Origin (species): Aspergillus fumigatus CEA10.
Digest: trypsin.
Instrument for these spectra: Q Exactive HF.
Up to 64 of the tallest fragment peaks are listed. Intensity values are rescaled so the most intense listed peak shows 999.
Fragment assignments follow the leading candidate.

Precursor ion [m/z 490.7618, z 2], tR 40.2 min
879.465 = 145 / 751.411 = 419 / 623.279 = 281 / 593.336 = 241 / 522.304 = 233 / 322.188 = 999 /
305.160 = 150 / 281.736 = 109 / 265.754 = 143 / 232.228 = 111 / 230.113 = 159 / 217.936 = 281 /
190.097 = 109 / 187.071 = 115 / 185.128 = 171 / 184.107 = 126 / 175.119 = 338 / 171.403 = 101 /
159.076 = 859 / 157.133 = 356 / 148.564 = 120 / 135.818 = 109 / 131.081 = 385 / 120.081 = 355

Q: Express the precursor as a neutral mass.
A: Neutral mass: 979.509 Da; formula: (m/z − 1.00728) × 2.

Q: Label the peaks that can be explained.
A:
* 175.119 = y1
* 322.188 = y2
* 522.304 = y4
* 593.336 = y5
* 751.411 = y7
* 879.465 = y9
* 159.076 = b2
* 230.113 = b3
* 305.160 = y2-NH3
* 131.081 = a2
* 120.081 = imm(F)

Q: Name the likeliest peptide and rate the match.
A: TGAGTATVFR [confident, 99%]

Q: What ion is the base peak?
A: The peak at m/z 322.188 belongs to y2, i.e. the last 2 residues (FR), charge 1+.

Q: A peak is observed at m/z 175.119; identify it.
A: The peak at m/z 175.119 is assigned to y1, which represents the last residue (R), charge 1+.

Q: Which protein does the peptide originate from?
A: SNF2 family helicase/ATPase (KXV57_009523, A0A9P8SS30), residues 198 to 207.